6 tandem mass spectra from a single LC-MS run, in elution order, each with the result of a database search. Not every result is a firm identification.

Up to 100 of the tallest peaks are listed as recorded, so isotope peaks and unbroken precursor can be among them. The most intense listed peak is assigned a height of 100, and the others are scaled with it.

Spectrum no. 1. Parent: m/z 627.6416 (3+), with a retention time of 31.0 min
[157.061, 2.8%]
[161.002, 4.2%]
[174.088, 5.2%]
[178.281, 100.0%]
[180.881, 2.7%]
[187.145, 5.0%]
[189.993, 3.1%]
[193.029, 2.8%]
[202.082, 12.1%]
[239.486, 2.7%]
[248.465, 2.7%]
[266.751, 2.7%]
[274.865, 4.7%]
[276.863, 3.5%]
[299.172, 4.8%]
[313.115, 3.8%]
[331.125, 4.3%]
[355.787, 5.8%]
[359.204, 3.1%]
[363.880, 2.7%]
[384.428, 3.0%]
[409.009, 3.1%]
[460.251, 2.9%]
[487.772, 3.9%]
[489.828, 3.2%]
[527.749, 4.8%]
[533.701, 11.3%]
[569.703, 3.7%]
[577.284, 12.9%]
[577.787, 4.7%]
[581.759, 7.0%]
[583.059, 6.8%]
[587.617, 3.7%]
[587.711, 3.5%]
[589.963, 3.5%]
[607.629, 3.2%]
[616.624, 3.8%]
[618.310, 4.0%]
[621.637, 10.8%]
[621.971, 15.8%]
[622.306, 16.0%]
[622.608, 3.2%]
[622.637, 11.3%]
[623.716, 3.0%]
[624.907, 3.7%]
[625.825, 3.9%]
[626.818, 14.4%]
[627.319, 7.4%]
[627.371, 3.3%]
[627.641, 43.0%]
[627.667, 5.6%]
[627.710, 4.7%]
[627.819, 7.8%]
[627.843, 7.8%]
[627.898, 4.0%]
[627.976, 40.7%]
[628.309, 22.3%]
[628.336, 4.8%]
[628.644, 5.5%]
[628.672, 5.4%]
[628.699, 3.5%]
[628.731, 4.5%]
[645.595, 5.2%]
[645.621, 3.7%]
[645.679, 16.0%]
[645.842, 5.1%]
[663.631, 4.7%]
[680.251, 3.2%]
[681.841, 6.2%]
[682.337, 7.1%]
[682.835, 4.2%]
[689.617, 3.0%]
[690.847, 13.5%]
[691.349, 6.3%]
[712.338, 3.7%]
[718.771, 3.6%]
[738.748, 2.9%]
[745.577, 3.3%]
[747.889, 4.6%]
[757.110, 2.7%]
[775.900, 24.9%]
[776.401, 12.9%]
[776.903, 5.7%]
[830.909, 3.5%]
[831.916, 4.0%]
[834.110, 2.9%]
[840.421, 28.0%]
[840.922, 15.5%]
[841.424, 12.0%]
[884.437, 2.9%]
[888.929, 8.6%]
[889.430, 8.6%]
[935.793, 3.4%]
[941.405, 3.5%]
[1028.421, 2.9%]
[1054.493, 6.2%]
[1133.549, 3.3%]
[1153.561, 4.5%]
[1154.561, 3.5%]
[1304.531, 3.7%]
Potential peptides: {"NSEGLQVVLDNHDTPSR": "99%"}
Theoretical neutral mass: 1879.9024 Da
Cleavages seen: 9 of 16
Protein match: Protein-glutamate methylesterase/protein-glutamine glutaminase (cheB, Q05522)
What each peak is: 359.204 y3+, 460.251 y4+, 712.338 y6+, 941.405 y8+, 1054.493 y9+, 527.749 y9++, 1153.561 y10+, 577.284 y10++, 690.847 y12++, 775.900 y14++, 840.421 y15++, 202.082 b2+, 331.125 b3+, 618.310 y11-NH3++, 681.841 y12-H2O++, 682.337 y12-NH3++, 831.916 y15-NH3++, 313.115 b3-H2O+, 174.088 a2+, 621.637 p-H2O+++, 621.971 p-NH3+++, 627.641 p+++, 299.172 int GLQ, 577.787 y10++ iso1, 622.306 p-NH3+++ iso1, 622.637 p-NH3+++ iso2, 682.835 y12-NH3++ iso1, 691.349 y12++ iso1, 776.401 y14++ iso1, 776.903 y14++ iso2, 840.922 y15++ iso1, 841.424 y15++ iso2, 1154.561 y10+ iso1

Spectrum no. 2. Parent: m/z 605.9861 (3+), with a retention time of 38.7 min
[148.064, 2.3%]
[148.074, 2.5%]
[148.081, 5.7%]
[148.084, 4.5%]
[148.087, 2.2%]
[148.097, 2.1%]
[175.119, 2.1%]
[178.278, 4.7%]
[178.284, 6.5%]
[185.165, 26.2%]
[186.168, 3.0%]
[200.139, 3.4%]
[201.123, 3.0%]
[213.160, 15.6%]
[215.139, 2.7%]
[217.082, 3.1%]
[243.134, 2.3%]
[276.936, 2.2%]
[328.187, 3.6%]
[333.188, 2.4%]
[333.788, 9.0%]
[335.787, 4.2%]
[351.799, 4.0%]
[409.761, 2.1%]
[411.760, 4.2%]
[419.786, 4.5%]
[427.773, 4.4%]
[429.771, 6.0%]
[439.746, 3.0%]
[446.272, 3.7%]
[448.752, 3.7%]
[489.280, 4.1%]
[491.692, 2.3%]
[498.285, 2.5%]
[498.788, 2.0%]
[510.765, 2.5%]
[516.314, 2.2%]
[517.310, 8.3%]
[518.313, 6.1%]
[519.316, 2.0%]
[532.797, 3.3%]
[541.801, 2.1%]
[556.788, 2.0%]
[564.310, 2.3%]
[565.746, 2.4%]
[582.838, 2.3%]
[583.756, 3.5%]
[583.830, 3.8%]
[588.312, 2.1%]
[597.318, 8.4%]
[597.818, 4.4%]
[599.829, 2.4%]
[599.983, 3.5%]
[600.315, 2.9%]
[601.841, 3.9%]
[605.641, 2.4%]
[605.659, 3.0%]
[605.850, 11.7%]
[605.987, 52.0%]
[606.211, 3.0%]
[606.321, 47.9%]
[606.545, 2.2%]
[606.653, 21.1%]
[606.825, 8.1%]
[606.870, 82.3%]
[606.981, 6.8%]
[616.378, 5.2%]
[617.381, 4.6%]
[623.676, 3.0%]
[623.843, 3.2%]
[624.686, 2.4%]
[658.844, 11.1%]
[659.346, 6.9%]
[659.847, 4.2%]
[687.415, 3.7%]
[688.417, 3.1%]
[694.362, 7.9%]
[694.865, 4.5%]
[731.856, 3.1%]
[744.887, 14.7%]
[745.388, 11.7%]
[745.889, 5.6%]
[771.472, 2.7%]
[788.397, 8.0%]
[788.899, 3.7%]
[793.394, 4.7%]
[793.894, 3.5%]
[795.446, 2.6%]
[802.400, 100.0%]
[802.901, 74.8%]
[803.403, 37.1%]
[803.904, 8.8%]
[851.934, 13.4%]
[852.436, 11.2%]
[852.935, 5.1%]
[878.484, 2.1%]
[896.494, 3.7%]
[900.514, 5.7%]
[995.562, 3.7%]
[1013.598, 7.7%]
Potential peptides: {"LVDTAGIRETEDIVER": "99%"}
Theoretical neutral mass: 1814.9374 Da
Cleavages seen: 7 of 15
Protein match: tRNA modification GTPase MnmE (mnmE, P25811)
What each peak is: 175.119 y1+, 516.314 y4+, 658.844 y11++, 694.362 y12++, 744.887 y13++, 802.400 y14++, 851.934 y15++, 213.160 b2+, 328.187 b3+, 793.394 y14-H2O++, 185.165 a2+, 599.983 p-H2O+++, 605.987 p+++, 217.082 int DT, 186.168 a2+ iso1, 600.315 p-H2O+++ iso1, 606.321 p+++ iso1, 606.653 p+++ iso2, 606.981 p+++ iso3, 659.346 y11++ iso1, 659.847 y11++ iso2, 694.865 y12++ iso1, 745.388 y13++ iso1, 745.889 y13++ iso2, 793.894 y14-H2O++ iso1, 802.901 y14++ iso1, 803.403 y14++ iso2, 803.904 y14++ iso3, 852.436 y15++ iso1, 852.935 y15++ iso2

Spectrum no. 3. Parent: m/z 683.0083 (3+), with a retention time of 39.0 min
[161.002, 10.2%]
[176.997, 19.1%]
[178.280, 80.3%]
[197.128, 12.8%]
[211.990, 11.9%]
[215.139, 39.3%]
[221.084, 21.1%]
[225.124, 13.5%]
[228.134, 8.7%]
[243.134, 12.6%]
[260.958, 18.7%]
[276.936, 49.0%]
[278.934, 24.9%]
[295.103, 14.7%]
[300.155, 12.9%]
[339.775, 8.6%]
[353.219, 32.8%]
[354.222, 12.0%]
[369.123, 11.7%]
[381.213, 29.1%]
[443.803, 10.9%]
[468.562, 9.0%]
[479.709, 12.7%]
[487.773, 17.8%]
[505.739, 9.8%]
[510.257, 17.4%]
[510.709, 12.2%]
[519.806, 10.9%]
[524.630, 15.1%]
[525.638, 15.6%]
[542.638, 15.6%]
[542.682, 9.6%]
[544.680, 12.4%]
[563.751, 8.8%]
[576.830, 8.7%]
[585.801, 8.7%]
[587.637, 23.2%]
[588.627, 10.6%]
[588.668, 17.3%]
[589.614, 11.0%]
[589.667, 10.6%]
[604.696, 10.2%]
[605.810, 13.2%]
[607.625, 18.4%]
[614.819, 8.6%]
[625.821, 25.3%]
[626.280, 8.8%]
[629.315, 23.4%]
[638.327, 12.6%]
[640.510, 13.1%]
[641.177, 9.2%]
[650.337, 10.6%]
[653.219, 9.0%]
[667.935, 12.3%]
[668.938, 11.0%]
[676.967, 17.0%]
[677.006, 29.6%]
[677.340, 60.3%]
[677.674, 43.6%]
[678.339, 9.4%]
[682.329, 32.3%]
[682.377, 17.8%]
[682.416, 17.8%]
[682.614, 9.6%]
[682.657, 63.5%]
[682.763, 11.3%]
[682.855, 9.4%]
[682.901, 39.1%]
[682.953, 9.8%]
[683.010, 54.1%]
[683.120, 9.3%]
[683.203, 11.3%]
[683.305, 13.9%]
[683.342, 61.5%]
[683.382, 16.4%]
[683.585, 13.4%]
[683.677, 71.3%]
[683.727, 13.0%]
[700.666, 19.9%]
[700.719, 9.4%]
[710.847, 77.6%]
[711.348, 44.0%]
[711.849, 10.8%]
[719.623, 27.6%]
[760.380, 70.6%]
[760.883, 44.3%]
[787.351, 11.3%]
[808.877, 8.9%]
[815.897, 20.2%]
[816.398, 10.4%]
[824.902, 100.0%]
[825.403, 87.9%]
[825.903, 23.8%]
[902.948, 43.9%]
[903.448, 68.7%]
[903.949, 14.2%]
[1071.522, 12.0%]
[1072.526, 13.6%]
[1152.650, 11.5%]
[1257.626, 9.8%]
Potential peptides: {"ELGVEVYSVSTDTHFVHK": "99%"}
Theoretical neutral mass: 2046.0058 Da
Cleavages seen: 8 of 17
Protein match: Alkyl hydroperoxide reductase C (ahpC, P80239)
What each peak is: 1071.522 y9+, 585.801 y10++, 1257.626 y11+, 629.315 y11++, 710.847 y12++, 760.380 y13++, 824.902 y14++, 902.948 y16++, 243.134 b2+, 300.155 b3+, 650.337 y5-NH3+, 815.897 y14-H2O++, 225.124 b2-H2O+, 381.213 b4-H2O+, 510.257 b5-H2O+, 215.139 a2+, 677.006 p-H2O+++, 677.340 p-NH3+++, 683.010 p+++, 677.674 p-NH3+++ iso1, 711.348 y12++ iso1, 711.849 y12++ iso2, 760.883 y13++ iso1, 816.398 y14-H2O++ iso1, 825.403 y14++ iso1, 825.903 y14++ iso2, 903.448 y16++ iso1, 903.949 y16++ iso2, 1072.526 y9+ iso1

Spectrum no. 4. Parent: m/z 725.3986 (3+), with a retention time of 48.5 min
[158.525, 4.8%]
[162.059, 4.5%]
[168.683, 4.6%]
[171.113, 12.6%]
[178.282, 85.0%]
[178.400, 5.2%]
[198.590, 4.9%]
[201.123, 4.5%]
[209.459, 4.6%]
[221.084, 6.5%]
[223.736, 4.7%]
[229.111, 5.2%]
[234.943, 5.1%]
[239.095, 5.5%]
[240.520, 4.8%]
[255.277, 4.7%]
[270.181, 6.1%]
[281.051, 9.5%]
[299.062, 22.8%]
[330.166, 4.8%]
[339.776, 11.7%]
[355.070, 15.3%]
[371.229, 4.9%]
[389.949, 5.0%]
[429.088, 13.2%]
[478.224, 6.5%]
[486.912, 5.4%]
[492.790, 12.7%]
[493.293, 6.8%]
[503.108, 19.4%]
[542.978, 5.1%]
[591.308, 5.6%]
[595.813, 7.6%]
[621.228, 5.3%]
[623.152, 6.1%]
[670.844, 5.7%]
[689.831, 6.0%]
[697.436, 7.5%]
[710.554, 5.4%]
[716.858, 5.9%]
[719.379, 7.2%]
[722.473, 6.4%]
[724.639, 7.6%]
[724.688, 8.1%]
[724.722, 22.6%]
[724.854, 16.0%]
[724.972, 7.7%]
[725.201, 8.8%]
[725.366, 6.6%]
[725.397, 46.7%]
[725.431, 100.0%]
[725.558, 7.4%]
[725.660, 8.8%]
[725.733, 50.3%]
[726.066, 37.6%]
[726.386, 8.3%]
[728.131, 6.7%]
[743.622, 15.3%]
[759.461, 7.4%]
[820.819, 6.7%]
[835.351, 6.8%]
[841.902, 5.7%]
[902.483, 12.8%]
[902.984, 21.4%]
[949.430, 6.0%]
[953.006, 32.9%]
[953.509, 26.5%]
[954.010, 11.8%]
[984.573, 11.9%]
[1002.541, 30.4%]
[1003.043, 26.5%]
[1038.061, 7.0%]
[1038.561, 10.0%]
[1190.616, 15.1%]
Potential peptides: {"VAVTGQTHGPELPQSIELIGK": "90%"}
Theoretical neutral mass: 2173.1743 Da
Cleavages seen: 6 of 20
Protein match: Glutamate--tRNA ligase (gltX, P22250)
What each peak is: 759.461 y7+, 984.573 y9+, 492.790 y9++, 902.483 y17++, 953.006 y18++, 1002.541 y19++, 1038.061 y20++, 171.113 b2+, 270.181 b3+, 371.229 b4+, 1190.616 b12+, 595.813 b12++, 725.397 p+++, 330.166 int SIE, 493.293 y9++ iso1, 902.984 y17++ iso1, 953.509 y18++ iso1, 954.010 y18++ iso2, 1003.043 y19++ iso1, 1038.561 y20++ iso1

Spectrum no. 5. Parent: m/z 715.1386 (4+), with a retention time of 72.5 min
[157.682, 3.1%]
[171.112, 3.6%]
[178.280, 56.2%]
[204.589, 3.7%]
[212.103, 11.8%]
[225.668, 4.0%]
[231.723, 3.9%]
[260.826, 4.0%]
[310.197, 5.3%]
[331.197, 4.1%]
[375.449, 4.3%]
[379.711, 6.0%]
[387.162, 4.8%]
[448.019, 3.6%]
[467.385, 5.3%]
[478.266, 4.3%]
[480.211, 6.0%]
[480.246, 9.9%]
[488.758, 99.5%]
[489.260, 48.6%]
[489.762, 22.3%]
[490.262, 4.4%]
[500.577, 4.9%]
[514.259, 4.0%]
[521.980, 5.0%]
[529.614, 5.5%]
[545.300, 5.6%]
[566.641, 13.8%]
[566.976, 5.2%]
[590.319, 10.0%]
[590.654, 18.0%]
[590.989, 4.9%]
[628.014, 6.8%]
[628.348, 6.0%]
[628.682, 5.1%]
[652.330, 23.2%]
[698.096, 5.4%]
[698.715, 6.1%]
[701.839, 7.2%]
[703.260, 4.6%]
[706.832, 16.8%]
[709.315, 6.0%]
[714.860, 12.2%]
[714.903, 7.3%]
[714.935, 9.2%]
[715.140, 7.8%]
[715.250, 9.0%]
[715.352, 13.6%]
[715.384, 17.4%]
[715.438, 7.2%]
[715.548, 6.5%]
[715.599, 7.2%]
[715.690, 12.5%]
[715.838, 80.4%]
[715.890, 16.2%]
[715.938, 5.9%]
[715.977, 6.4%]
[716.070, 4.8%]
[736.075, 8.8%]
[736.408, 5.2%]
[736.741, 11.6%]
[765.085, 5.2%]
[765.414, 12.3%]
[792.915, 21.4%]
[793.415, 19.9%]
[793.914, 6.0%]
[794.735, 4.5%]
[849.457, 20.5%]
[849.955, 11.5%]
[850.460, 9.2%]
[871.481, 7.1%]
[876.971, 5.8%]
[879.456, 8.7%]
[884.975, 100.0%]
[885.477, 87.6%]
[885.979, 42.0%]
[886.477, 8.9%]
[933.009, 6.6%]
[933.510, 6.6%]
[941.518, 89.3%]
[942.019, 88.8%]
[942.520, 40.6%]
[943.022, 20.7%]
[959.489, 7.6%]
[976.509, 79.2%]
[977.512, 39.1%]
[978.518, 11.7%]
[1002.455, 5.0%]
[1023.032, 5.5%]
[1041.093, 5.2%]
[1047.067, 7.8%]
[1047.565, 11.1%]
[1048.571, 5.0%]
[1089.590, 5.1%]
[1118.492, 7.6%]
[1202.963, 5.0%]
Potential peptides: {"KDEGLLLDTSIRENIALPNLSSFSPK": "90%"}
Theoretical neutral mass: 2856.5233 Da
Cleavages seen: 10 of 25
Protein match: Ribose import ATP-binding protein RbsA (rbsA, P36947)
What each peak is: 331.197 y3+, 478.266 y4+, 652.330 y6+, 765.414 y7+, 879.456 y8+, 976.509 y9+, 488.758 y9++, 1089.590 y10+, 545.300 y10++, 792.915 b14++, 849.457 b15++, 566.641 b15+++, 884.975 b16++, 590.319 b16+++, 941.518 b17++, 628.014 b17+++, 1047.067 b19++, 736.075 b20+++, 765.085 b21+++, 959.489 y9-NH3+, 480.246 y9-NH3++, 933.009 b17-NH3++, 715.140 p++++, 171.112 int GL, 212.103 int PN, 489.260 y9++ iso1, 489.762 y9++ iso2, 490.262 y9++ iso3, 566.976 b15+++ iso1, 590.654 b16+++ iso1, 590.989 b16+++ iso2, 628.348 b17+++ iso1, 628.682 b17+++ iso2, 715.384 p++++ iso1, 736.408 b20+++ iso1, 736.741 b20+++ iso2, 793.415 b14++ iso1, 793.914 b14++ iso2, 849.955 b15++ iso1, 850.460 b15++ iso2, 885.477 b16++ iso1, 885.979 b16++ iso2, 886.477 b16++ iso3, 933.510 b17-NH3++ iso1, 942.019 b17++ iso1, 942.520 b17++ iso2, 943.022 b17++ iso3, 977.512 y9+ iso1, 978.518 y9+ iso2, 1047.565 b19++ iso1

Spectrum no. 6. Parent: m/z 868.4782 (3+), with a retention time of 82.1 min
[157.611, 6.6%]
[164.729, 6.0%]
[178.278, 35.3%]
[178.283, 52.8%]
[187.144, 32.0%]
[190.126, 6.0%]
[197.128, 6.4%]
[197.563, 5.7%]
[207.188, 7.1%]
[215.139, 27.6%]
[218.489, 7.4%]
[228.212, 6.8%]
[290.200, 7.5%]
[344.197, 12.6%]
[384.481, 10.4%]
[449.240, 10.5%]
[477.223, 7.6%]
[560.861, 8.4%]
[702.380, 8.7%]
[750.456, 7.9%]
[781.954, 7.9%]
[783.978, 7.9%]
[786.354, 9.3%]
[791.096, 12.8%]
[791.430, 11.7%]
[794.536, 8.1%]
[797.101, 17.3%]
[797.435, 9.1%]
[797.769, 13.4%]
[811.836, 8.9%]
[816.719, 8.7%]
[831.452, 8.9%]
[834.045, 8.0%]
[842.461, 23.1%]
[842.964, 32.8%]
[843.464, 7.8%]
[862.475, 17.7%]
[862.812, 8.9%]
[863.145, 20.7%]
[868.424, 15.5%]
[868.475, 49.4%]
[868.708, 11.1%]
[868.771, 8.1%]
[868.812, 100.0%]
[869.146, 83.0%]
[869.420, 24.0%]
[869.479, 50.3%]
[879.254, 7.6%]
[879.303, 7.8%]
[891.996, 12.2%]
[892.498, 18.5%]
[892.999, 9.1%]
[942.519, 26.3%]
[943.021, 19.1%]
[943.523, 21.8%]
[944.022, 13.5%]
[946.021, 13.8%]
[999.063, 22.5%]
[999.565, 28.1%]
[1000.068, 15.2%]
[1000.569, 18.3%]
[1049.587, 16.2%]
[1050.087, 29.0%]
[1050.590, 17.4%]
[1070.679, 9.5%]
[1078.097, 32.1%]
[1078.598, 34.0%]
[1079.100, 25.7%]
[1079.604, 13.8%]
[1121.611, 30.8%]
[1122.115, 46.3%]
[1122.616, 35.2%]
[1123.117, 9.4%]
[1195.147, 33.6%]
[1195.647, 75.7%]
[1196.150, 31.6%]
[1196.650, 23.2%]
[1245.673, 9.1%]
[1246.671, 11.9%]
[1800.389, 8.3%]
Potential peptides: {"ITFSGTLTVGALAEELGKEPSELIK": "45%", "ITFSGTLTVGALAEELGKEPSEIIK": "45%"}
What each peak is for the first candidate: 187.144 y3++, 842.461 y16++, 891.996 y17++, 942.519 y18++, 999.063 y19++, 1049.587 y20++, 1078.097 y21++, 1121.611 y22++, 1195.147 y23++, 797.101 y23+++, 1245.673 y24++, 215.139 b2+, 449.240 b4+, 197.128 b2-H2O+, 344.197 b3-H2O+, 702.380 b7-H2O+, 862.475 p-H2O+++, 868.475 p+++, 797.435 y23+++ iso1, 797.769 y23+++ iso2, 842.964 y16++ iso1, 843.464 y16++ iso2, 862.812 p-H2O+++ iso1, 863.145 p-H2O+++ iso2, 868.812 p+++ iso1, 869.146 p+++ iso2, 869.479 p+++ iso3, 892.498 y17++ iso1, 892.999 y17++ iso2, 943.021 y18++ iso1, 943.523 y18++ iso2, 944.022 y18++ iso3, 999.565 y19++ iso1, 1000.068 y19++ iso2, 1000.569 y19++ iso3, 1050.087 y20++ iso1, 1050.590 y20++ iso2, 1078.598 y21++ iso1, 1079.100 y21++ iso2, 1079.604 y21++ iso3, 1122.115 y22++ iso1, 1122.616 y22++ iso2, 1123.117 y22++ iso3, 1195.647 y23++ iso1, 1196.150 y23++ iso2, 1196.650 y23++ iso3

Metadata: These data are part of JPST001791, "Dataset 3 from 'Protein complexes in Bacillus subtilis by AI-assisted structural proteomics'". This sample is of Bacillus subtilis subsp. subtilis str. 168 origin. Experimental condition: strain: 168; material: cells, soluble proteome; treatment: in-cell crosslinking with DSSO; extract: crosslinked peptides enriched by cation exchange and size exclusion chromatography. Proteins were subjected to digestion with trypsin. MS/MS acquired on Orbitrap Fusion Lumos.